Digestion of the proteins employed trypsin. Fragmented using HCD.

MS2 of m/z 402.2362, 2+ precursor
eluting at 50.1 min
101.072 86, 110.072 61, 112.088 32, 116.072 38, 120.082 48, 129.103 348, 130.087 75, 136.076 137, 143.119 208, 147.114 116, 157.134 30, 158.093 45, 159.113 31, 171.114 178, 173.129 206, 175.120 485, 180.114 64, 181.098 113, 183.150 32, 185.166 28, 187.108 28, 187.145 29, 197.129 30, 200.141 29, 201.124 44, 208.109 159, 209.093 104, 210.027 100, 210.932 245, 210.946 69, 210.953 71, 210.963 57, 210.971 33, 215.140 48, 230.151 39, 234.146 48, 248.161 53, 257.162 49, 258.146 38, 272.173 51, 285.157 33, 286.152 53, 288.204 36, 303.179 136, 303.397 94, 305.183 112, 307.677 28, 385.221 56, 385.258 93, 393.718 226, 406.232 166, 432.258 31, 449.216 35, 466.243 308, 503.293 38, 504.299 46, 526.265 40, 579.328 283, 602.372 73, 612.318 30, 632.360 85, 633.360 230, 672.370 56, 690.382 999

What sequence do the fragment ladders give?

The precursor at m/z 402.2362, charge 2+, has a neutral mass of 802.458 Da.

Starting from water plus a proton (19.018), the y series reads from the C-terminus:
y1 147.114: +128.096 = K
y2 248.161: +101.047 = T
y3 305.183: +57.022 = G
y4 406.232: +101.049 = T
y 633.360: +227.128 = possibly A + R, or L/I + N, or Q + V (order not shown)
y 690.382: +57.022 = G
From the final y ion to the full peptide (MH+): 113.08 = L/I

From the N-terminus, the b series, with one proton (1.007) as its origin:
b2 171.114: +170.107 = possibly A + V, or G + L/I (order not shown)
b 285.157: +114.043 = perhaps N, or G + G

b 285.157 plus y 406.232 differs from the neutral mass plus two protons by 113.08 = L/I

Reading, N- to C-terminus: LG[114.043 Da]LTGTK (unresolved stretches are given as masses). Mass does not tell L from I, so L stands for either.

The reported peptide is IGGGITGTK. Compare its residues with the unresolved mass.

114.043 = GG (calculated 114.043)
Total: 802.455 Da calculated, 802.458 Da from the precursor.

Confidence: 99%
Fragment ions: y1-H2O = 129.103, y1-NH3 = 130.087, a2 = 143.119, y1 = 147.114, b2 = 171.114, a3 = 200.141, y2-H2O = 230.151, y2 = 248.161, a4 = 257.162, b4 = 285.157, y3 = 305.183, y4 = 406.232, y7 = 633.360, y8-H2O = 672.370, y8 = 690.382